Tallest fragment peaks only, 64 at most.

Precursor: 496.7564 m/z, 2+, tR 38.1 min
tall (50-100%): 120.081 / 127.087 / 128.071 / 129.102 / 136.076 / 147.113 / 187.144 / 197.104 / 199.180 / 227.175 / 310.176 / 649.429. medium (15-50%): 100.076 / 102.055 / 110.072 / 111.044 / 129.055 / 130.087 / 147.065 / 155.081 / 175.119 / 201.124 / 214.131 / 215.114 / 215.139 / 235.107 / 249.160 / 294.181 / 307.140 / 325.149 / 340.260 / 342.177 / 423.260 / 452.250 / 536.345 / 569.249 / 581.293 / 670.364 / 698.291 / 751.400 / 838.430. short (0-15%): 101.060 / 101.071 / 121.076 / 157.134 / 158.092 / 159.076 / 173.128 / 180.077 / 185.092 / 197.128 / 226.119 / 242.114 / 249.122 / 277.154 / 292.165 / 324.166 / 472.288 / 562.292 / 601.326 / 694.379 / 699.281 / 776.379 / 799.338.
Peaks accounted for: 102.055 -> imm E, 120.081 -> imm F, 127.087 -> a2, 129.102 -> y1-H2O, 130.087 -> y1-NH3, 147.113 -> y1, 155.081 -> b2, 242.114 -> b3, 277.154 -> y2-NH3, 294.181 -> y2, 452.250 -> y4, 581.293 -> y5, 694.379 -> y6, 751.400 -> y7, 838.430 -> y8
Likeliest peptide: GPSGLEGTFK, very strong
Modifications: none
Calculated monoisotopic mass: 991.4975 Da
Precursor mass error: +0.8 ppm
Matched intensity: 29%
Bonds covered: 7 of 9
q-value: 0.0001
Source protein: Eukaryotic translation initiation factor 3 subunit L (eIF3l, Q9VTU4)
Position in protein: 482-491
Taxon: Drosophila melanogaster
Measured neutral mass: 991.498 Da

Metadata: The sample originates from Drosophila melanogaster. Peptides were produced with trypsin as the protease. The mass spectrometer used was Q Exactive, with HCD as the fragmentation method.